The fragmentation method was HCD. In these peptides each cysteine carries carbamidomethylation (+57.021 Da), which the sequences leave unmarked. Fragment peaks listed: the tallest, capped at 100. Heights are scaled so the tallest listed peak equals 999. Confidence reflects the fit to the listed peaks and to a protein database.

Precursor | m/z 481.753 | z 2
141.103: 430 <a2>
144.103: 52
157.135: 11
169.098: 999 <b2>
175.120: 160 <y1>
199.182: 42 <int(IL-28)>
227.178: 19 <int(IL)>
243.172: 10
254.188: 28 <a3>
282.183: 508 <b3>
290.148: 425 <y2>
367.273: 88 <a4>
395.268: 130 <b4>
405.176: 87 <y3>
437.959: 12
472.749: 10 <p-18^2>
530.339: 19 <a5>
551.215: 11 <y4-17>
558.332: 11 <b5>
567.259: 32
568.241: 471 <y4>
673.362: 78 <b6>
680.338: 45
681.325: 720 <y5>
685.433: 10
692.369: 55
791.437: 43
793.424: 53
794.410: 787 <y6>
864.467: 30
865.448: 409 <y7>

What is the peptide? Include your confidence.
{"PAILYN(+0.98)DR": "99%"}